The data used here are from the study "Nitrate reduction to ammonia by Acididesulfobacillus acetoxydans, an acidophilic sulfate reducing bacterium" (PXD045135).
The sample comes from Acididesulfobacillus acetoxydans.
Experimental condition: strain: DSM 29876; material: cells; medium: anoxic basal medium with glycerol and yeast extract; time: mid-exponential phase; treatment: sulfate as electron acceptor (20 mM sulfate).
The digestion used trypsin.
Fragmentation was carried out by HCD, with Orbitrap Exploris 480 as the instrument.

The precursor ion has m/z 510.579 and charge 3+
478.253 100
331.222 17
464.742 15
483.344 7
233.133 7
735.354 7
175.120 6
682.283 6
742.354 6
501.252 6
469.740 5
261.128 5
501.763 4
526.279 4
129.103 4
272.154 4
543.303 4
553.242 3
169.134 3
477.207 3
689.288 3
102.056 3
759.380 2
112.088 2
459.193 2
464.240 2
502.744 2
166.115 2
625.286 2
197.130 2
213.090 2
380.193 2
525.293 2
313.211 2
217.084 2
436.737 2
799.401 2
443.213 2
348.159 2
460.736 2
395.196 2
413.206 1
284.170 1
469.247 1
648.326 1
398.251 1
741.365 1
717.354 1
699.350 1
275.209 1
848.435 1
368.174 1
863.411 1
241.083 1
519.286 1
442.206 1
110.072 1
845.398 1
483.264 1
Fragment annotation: 275.21 -> y2 +KK, 519.29 -> y4 +ED, 648.33 -> y5 +E, 735.35 -> y6 +S, 368.17 -> y6++, 848.44 -> y7 +I, 682.28 -> b6, 129.10 -> y1-H2O, 717.35 -> y6-H2O, 241.08 -> b2-NH3, 553.24 -> b5-H2O, 102.06 -> Imm-E
Proposed peptide: QEQGQE(-18.01)ISEEDKK, probability 35%; or anything else, probability 65%
Precursor neutral mass: 1528.715 Da